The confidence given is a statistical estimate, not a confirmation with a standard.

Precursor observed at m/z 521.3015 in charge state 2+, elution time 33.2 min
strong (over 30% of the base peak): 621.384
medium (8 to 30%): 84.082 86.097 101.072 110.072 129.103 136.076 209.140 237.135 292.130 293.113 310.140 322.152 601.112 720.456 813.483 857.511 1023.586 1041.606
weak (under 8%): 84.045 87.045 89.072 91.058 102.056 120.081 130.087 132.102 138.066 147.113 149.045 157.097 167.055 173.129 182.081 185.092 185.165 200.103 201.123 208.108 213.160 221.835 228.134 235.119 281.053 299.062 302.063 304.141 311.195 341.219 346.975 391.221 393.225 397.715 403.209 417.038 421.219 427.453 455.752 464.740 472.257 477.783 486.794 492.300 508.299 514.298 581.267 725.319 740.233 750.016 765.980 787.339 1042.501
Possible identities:
* SPHVPHRVL (0.99)
PTMs: none | Error: +0.5 ppm | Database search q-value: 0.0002 | Source protein: Integrin beta-4 (ITGB4, P16144) | Organism: Homo sapiens | Observed mass: 1040.588 Da
Peak annotations:
86.10 L/I immonium
110.07 H immonium
132.10 y1
157.10 a2
185.09 b2
209.14 internal-HV-CO
213.16 y2-H2O
235.12 internal-PH
237.14 internal-HV
304.14 b3-H2O
311.20 y5++
322.15 b3
391.22 internal-PHR
393.23 a4
403.21 b4-H2O
421.22 b4
455.75 b8++
477.78 y8++
621.38 y5
720.46 y6
857.51 y7

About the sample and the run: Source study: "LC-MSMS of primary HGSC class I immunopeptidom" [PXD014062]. Sample source (organism): Homo sapiens. Tumor homogenized in CHAPS lysis buffer; MHC class I peptides immunoprecipitated with W6/32 antibody beads, dried; nano-LC C18 56-min gradient on Q Exactive HF, data-dependent top-20 MS/MS. Recorded for this sample: material: ovarian tumor tissue; clinical group: high-grade serous ovarian carcinoma; extract: MHC class I immunoprecipitated peptides (W6/32). The spectra come from peptides that were not subjected to protease digestion. Spectra from Q Exactive HF.